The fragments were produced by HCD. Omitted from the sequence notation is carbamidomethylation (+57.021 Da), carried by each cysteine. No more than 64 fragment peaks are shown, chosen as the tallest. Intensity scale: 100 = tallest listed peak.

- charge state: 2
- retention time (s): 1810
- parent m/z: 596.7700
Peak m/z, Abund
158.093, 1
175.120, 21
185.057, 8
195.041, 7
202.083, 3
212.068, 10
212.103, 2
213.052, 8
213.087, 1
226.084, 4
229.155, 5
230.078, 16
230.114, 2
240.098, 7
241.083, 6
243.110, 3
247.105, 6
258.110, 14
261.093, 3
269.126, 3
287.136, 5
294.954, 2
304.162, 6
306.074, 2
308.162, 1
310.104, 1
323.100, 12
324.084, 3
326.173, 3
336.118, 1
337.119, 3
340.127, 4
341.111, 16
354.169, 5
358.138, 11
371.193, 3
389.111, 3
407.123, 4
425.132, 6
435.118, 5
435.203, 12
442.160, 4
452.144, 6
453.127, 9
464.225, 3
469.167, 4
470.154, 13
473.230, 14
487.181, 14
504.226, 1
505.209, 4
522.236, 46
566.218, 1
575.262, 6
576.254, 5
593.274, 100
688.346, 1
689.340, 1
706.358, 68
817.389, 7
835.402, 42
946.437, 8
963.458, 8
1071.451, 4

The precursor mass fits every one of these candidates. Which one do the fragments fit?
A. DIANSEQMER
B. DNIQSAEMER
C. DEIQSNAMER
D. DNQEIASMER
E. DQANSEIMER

The peptide is DNQEIASMER (D). Matched b and y ions: 3 for A, 5 for B, 3 for C, 11 for D and 3 for E.

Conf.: 0.99
Marked peaks:
175.120 → y1
304.162 → y2
435.203 → y3
522.236 → y4
593.274 → y5
706.358 → y6
835.402 → y7
963.458 → y8
230.078 → b2
358.138 → b3
487.181 → b4
158.093 → y1-NH3
287.136 → y2-NH3
504.226 → y4-H2O
505.209 → y4-NH3
575.262 → y5-H2O
688.346 → y6-H2O
817.389 → y7-H2O
946.437 → y8-NH3
473.230 → y8-H2O++
212.068 → b2-H2O
213.052 → b2-NH3
340.127 → b3-H2O
341.111 → b3-NH3
469.167 → b4-H2O
470.154 → b4-NH3
202.083 → a2
230.114 → int(QE-CO)
240.098 → int(QE-H2O)
243.110 → int(NQ)
258.110 → int(QE)
261.093 → int(ME)
371.193 → int(QEI)